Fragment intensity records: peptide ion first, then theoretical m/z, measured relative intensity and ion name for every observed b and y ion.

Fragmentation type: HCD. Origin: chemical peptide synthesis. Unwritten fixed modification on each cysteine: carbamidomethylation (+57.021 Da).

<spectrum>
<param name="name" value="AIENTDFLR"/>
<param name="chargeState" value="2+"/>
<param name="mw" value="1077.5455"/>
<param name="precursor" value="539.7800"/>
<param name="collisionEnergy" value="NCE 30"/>
<x>175.119 185.128 288.203 314.171 435.271 550.298 651.346 765.389 894.432</x>
<intensity>13 39 9 5 21 18 20 46 100</intensity>
<ann>"y1" "b2" "y2" "b3" "y3" "y4" "y5" "y6" "y7"</ann>
</spectrum>

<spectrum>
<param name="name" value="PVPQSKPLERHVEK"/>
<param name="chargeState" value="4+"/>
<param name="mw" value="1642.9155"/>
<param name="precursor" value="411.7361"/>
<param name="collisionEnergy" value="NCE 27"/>
<x>147.113 197.128 276.155 334.696 336.526 375.224 399.217 422.240 455.759 483.272 499.944 504.285 509.272 516.295 568.333 611.849 675.878 724.404</x>
<intensity>4 9 1 1 2 1 1 1 1 100 1 17 1 6 1 8 4 1</intensity>
<ann>"y1" "b2" "y2" "y5²⁺" "y8³⁺" "y3" "y6²⁺" "b4" "y7²⁺" "y12³⁺" "b13³⁺" "y8²⁺" "b5" "y13³⁺" "y9²⁺" "y10²⁺" "y11²⁺" "y12²⁺"</ann>
</spectrum>

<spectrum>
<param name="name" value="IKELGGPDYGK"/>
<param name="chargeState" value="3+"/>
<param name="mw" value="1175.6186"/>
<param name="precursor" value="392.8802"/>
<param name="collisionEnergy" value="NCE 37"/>
<x>147.113 204.134 242.186 290.142 318.653 367.198 371.229 482.225 541.334 579.277 598.356 636.299 693.320 806.404 810.436 935.447</x>
<intensity>42 100 8 42 2 86 16 56 2 23 5 11 18 6 1 3</intensity>
<ann>"y1" "y2" "b2" "y5²⁺" "y6²⁺" "y3" "b3" "y4" "b5" "y5" "b6" "y6" "y7" "y8" "b8" "y9"</ann>
</spectrum>

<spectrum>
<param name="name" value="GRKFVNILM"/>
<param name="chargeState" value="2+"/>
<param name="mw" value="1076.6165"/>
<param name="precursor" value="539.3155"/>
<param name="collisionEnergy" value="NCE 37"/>
<x>150.058 214.130 263.142 294.684 342.225 351.706 408.248 464.790 489.293 588.362 589.338 702.405 815.489 928.573</x>
<intensity>36 6 32 2 5 17 39 7 17 36 45 100 71 6</intensity>
<ann>"y1" "b2" "y2" "b5²⁺" "b3" "b6²⁺" "b7²⁺" "b8²⁺" "b4" "b5" "y5" "b6" "b7" "b8"</ann>
</spectrum>

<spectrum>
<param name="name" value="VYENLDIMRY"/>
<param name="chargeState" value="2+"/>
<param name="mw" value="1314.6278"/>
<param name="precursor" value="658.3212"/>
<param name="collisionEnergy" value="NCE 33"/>
<x>182.081 263.139 338.182 392.182 469.223 506.225 582.307 697.334 810.418 924.461 1053.503 1216.567</x>
<intensity>14 37 13 6 24 6 42 69 30 72 100 26</intensity>
<ann>"y1" "b2" "y2" "b3" "y3" "b4" "y4" "y5" "y6" "y7" "y8" "y9"</ann>
</spectrum>

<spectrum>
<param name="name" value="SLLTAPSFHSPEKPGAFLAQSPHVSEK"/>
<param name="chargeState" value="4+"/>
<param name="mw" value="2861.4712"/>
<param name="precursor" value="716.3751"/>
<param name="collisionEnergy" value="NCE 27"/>
<x>147.113 201.123 314.207 348.687 363.187 415.255 456.233 462.256 486.292 489.925 491.751 599.315 607.988 621.828 634.320 682.685 696.367 734.383 775.404 783.400 793.069 816.748 850.431 888.126 911.458 911.478 954.994 982.495 1023.524 1467.759</x>
<intensity>10 100 23 3 17 11 3 7 9 5 3 8 5 3 4 7 27 21 4 18 96 53 95 92 27 27 10 21 11 4</intensity>
<ann>"y1" "b2" "b3" "y6²⁺" "y3" "b4" "y8²⁺" "y4" "b5" "y14³⁺" "y9²⁺" "y5" "y17³⁺" "y11²⁺" "b12²⁺" "y19³⁺" "y6" "y14²⁺" "b15²⁺" "y7" "y22³⁺" "y23³⁺" "y24³⁺" "y25³⁺" "y8" "y17²⁺" "y18²⁺" "y9" "y19²⁺" "y14"</ann>
</spectrum>

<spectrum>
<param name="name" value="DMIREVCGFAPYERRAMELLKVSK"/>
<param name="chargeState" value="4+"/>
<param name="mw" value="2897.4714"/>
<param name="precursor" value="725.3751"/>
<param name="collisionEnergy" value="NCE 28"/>
<x>147.113 234.145 247.075 333.213 444.271 719.043 738.008 813.397 856.096 860.482 889.119 918.129</x>
<intensity>38 55 12 8 52 33 8 20 92 21 100 52</intensity>
<ann>"y1" "y2" "b2" "y3" "y11³⁺" "y18³⁺" "b18³⁺" "b20³⁺" "b21³⁺" "y14²⁺" "b22³⁺" "b23³⁺"</ann>
</spectrum>

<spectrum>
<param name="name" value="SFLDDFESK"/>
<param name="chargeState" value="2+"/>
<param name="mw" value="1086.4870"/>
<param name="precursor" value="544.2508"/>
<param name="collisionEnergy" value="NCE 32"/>
<x>147.113 234.145 235.108 348.192 363.187 427.201 463.219 500.735 510.256 578.246 625.283 725.314 740.310 853.394 1000.462</x>
<intensity>3 27 61 3 9 2 5 1 18 1 22 1 62 100 2</intensity>
<ann>"y1" "y2" "b2" "b3" "y3" "y7²⁺" "b4" "y8²⁺" "y4" "b5" "y5" "b6" "y6" "y7" "y8"</ann>
</spectrum>

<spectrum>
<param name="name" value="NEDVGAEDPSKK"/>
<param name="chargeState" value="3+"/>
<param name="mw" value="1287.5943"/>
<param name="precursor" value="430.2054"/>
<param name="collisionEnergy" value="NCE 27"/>
<x>147.113 230.150 244.093 275.208 287.663 352.185 359.120 362.240 387.703 416.214 458.188 459.293 465.748 515.210 523.262 574.320 586.247 587.783 703.362 715.289 774.399 831.421 930.489</x>
<intensity>6 34 16 2 10 8 8 5 18 100 2 56 43 3 28 16 4 9 17 1 6 39 1</intensity>
<ann>"y1" "y4²⁺" "b2" "y2" "y5²⁺" "y6²⁺" "b3" "y3" "y7²⁺" "y8²⁺" "b4" "y4" "y9²⁺" "b5" "y10²⁺" "y5" "b6" "y11²⁺" "y6" "b7" "y7" "y8" "y9"</ann>
</spectrum>

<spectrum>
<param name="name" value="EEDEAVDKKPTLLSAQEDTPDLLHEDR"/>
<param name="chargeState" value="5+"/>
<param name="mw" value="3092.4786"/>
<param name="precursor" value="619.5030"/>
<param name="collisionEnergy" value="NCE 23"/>
<x>175.119 259.092 278.627 290.146 332.170 335.169 365.852 374.119 391.711 404.195 419.188 447.209 449.225 489.895 497.751 503.162 513.574 519.267 542.585 542.946 548.275 574.199 580.280 585.632 605.789 628.646 669.331 670.310 673.268 678.338 700.671 734.339 769.404 778.396 782.416 813.915 877.944 994.495 999.979</x>
<intensity>5 5 3 5 12 2 4 2 5 1 4 2 4 14 100 2 7 2 4 5 41 7 2 6 72 3 16 82 4 4 2 16 15 5 4 19 8 8 2</intensity>
<ann>"y1" "b2" "y4²⁺" "y2" "y8³⁺" "y5²⁺" "y9³⁺" "b3" "y6²⁺" "y10³⁺" "y3" "y11³⁺" "y7²⁺" "y12³⁺" "y8²⁺" "b4" "y13³⁺" "b14³⁺" "y14³⁺" "b15³⁺" "y9²⁺" "b5" "y15³⁺" "b16³⁺" "y10²⁺" "b17³⁺" "y5" "y11²⁺" "b6" "b12²⁺" "b19³⁺" "y12²⁺" "y20³⁺" "b14²⁺" "y6" "b15²⁺" "b16²⁺" "y8" "b18²⁺"</ann>
</spectrum>

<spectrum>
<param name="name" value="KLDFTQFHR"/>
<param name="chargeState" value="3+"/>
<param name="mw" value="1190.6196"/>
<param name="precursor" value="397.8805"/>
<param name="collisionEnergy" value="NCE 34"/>
<x>156.593 175.119 242.186 312.178 344.680 357.213 418.214 459.246 475.728 504.282 509.261 532.270 587.305 605.329 688.353 733.388 835.421 950.448</x>
<intensity>13 100 28 71 12 20 9 100 8 13 1 3 44 6 28 1 10 9</intensity>
<ann>"y2²⁺" "y1" "b2" "y2" "y5²⁺" "b3" "y6²⁺" "y3" "y7²⁺" "b4" "b8²⁺" "y8²⁺" "y4" "b5" "y5" "b6" "y6" "y7"</ann>
</spectrum>

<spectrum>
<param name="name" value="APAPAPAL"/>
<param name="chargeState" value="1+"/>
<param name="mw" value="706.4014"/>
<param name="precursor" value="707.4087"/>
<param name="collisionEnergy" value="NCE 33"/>
<x>132.102 169.097 203.139 240.134 300.192 337.187 371.229 408.224 468.282 505.277 539.319 576.314 636.372</x>
<intensity>1 43 3 28 100 35 8 28 31 2 4 3 4</intensity>
<ann>"y1" "b2" "y2" "b3" "y3" "b4" "y4" "b5" "y5" "b6" "y6" "b7" "y7"</ann>
</spectrum>

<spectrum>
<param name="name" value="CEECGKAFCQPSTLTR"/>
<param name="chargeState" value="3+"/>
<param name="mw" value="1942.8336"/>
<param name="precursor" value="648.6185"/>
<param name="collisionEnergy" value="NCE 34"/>
<x>175.119 290.081 337.695 419.123 490.298 555.274 577.330 674.383 763.366 802.442 962.472 1109.541 1180.578</x>
<intensity>35 26 8 13 8 8 9 100 10 15 14 10 17</intensity>
<ann>"y1" "b2" "y6²⁺" "b3" "y4" "y9²⁺" "y5" "y6" "y13²⁺" "y7" "y8" "y9" "y10"</ann>
</spectrum>

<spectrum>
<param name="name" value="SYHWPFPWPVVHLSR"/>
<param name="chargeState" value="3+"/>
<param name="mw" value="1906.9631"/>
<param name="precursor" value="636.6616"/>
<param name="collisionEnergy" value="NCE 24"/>
<x>175.119 256.651 262.151 306.185 375.235 388.162 404.245 409.685 458.211 497.285 512.294 545.811 551.251 574.241 599.777 611.362 619.346 649.311 667.872 671.294 698.846 710.431 760.912 767.375 807.484 818.362 823.917 915.415 993.563 1090.616 1101.494 1297.615</x>
<intensity>3 5 2 5 7 31 69 4 36 3 17 27 27 28 14 19 7 4 46 2 2 13 23 5 100 26 2 4 5 7 19 2</intensity>
<ann>"y1" "y4²⁺" "y2" "y5²⁺" "y3" "b3" "y7²⁺" "b6²⁺" "b7²⁺" "y8²⁺" "y4" "y9²⁺" "b8²⁺" "b4" "b9²⁺" "y5" "y10²⁺" "b10²⁺" "y11²⁺" "b5" "b11²⁺" "y6" "y12²⁺" "b12²⁺" "y7" "b6" "b13²⁺" "b7" "y8" "y9" "b8" "b10"</ann>
</spectrum>